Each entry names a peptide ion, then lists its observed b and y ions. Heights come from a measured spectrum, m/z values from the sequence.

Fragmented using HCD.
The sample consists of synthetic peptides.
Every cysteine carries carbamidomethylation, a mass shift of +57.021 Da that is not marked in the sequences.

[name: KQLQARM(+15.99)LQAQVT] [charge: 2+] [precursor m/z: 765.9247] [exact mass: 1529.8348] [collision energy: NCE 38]
mass/charge,rel_int,annotation
120.066,448,y1
219.134,409,y2
257.161,463,b2
370.245,341,b3
436.742,145,b7²⁺
493.284,223,b8²⁺
557.313,743,b9²⁺
569.341,1000,b5
581.306,70,y10²⁺
592.832,514,b10²⁺
656.861,342,b11²⁺
725.442,284,b6
872.477,95,b7
1113.620,123,b9
1184.657,278,b10

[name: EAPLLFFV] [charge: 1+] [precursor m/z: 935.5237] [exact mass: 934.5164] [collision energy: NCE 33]
mass/charge,rel_int,annotation
201.087,418,b2
265.155,694,y2
298.140,881,b3
411.224,1000,b4
524.308,575,b5
671.376,214,b6
735.444,245,y6

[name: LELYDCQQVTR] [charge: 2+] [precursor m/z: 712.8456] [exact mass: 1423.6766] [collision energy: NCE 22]
mass/charge,rel_int,annotation
175.119,103,y1
243.134,924,b2
276.167,263,y2
356.218,494,b3
375.235,138,y3
396.195,4,y6²⁺
453.709,19,y7²⁺
503.294,122,y4
519.281,108,b4
535.240,111,y8²⁺
591.782,1000,y9²⁺
631.352,107,y5
634.308,101,b5
656.304,103,y10²⁺
791.383,241,y6
794.339,27,b6
906.410,616,y7
922.398,28,b7
1050.456,39,b8
1069.473,564,y8
1149.525,59,b9
1182.557,350,y9
1250.572,23,b10
1311.600,22,y10

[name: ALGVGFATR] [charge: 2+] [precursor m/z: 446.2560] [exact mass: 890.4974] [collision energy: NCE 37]
mass/charge,rel_int,annotation
175.119,257,y1
185.128,465,b2
242.150,341,b3
247.640,5,y4²⁺
276.167,52,y2
325.685,2,y6²⁺
341.218,2,b4
347.204,123,y3
494.272,115,y4
551.294,837,y5
650.362,128,y6
707.383,1000,y7
820.468,20,y8

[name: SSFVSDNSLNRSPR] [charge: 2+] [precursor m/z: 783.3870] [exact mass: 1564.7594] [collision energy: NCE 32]
mass/charge,rel_int,annotation
175.071,24,b2
175.119,60,y1
272.172,75,y2
322.140,197,b3
359.204,111,y3
415.236,22,y7²⁺
421.208,38,b4
472.257,1000,y8²⁺
529.771,38,y9²⁺
573.286,32,y10²⁺
622.821,53,y11²⁺
696.355,42,y12²⁺
943.507,36,y8
1145.566,40,y10
1207.570,41,b11
1294.602,63,b12

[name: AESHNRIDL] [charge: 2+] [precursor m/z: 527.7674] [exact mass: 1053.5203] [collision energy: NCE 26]
mass/charge,rel_int,annotation
132.102,27,y1
201.087,210,b2
247.129,67,y2
288.119,31,b3
348.165,115,b6²⁺
360.213,12,y3
384.212,299,y6²⁺
404.707,181,b7²⁺
425.178,81,b4
427.728,1000,y7²⁺
462.220,694,b8²⁺
492.249,179,y8²⁺
516.314,62,y4
539.221,30,b5
630.357,338,y5
695.322,61,b6
767.416,149,y6
808.406,47,b7
854.448,368,y7
923.433,27,b8
983.490,13,y8

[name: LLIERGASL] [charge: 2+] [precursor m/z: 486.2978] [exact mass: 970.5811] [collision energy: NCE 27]
mass/charge,rel_int,annotation
132.102,56,y1
219.134,99,y2
227.175,365,b2
290.171,1,y3
340.259,15,b3
341.716,1,b6²⁺
347.193,2,y4
373.214,84,y7²⁺
377.235,5,b7²⁺
420.751,16,b8²⁺
429.756,30,y8²⁺
469.302,3,b4
503.294,45,y5
625.403,15,b5
632.336,259,y6
682.425,7,b6
745.420,1000,y7
753.462,85,b7
840.494,59,b8
858.504,171,y8

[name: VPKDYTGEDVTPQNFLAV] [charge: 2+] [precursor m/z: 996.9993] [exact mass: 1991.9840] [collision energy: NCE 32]
mass/charge,rel_int,annotation
118.086,54,y1
189.123,171,y2
197.128,90,b2
302.207,67,y3
325.223,86,b3
440.250,141,b4
449.276,20,y4
552.764,23,b10²⁺
651.814,30,b12²⁺
704.361,172,b6
715.844,76,b13²⁺
761.383,52,b7
772.865,266,b14²⁺
788.430,295,y7
846.399,323,b15²⁺
889.478,82,y8
890.425,230,b8
902.941,28,b16²⁺
1005.452,488,b9
1104.521,431,b10
1205.568,1000,b11
1430.680,68,b13
1544.723,53,b14
1691.791,30,b15

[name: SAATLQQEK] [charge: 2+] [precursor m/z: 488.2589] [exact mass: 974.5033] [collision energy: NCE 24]
mass/charge,rel_int,annotation
147.113,133,y1
159.076,684,b2
230.114,161,b3
409.224,450,y7²⁺
532.273,391,y4
645.357,436,y5
746.404,653,y6
817.441,1000,y7

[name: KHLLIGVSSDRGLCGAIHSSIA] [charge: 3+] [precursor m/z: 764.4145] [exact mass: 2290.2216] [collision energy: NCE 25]
mass/charge,rel_int,annotation
203.139,183,y2
266.161,470,b2
379.245,323,b3
492.329,220,b4
514.262,279,y5
605.413,275,b5
843.915,820,y17²⁺
889.491,606,b17²⁺
900.457,681,y18²⁺
956.999,765,y19²⁺
958.020,295,b18²⁺
1013.541,1000,y20²⁺

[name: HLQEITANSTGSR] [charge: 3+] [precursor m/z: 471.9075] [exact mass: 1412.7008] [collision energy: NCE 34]
mass/charge,rel_int,annotation
175.119,195,y1
251.150,405,b2
254.629,67,b4²⁺
262.151,36,y2
319.172,327,y3
361.695,262,b6²⁺
379.209,212,b3
420.220,357,y4
507.252,463,y5
508.251,1000,b4
621.295,615,y6
692.332,286,y7
722.383,116,b6
793.380,185,y8

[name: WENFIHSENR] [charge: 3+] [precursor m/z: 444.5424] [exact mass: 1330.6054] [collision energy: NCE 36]
mass/charge,rel_int,annotation
175.119,240,y1
289.162,365,y2
316.129,26,b2
321.651,435,y5²⁺
378.193,46,y6²⁺
418.204,108,y3
430.172,19,b3
451.728,44,y7²⁺
505.237,917,y4
642.295,1000,y5
755.379,234,y6
902.448,78,y7